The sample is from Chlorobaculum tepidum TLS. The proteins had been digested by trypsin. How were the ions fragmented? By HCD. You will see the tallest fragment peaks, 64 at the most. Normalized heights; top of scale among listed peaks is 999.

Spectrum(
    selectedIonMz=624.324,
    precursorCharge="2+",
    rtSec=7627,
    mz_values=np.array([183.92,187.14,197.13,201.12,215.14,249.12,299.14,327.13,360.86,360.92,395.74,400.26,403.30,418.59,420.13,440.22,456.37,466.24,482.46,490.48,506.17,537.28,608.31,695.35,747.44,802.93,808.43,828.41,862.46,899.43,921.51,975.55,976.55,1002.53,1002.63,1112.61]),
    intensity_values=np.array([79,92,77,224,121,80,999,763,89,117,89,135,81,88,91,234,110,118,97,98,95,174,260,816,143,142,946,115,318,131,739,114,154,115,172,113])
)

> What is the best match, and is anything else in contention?
* YYLLSAAGSFR, probability 99%

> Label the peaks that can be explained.
LS internal = 201.12; a(2) = 299.14; b(2) = 327.13; b(3) = 440.22; y(4) = 466.24; y(5) = 537.28; y(6) = 608.31; y(7) = 695.35; y(8) = 808.43; y(9) = 921.51

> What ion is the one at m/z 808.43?
The peak at m/z 808.43 is y(8): the last 8 residues (LSAAGSFR), charge 1+.

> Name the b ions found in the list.
b2 and b3.

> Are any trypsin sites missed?
There are none.

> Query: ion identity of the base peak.
m/z 299.14: a(2), the first 2 residues (YY), charge 1+, minus CO.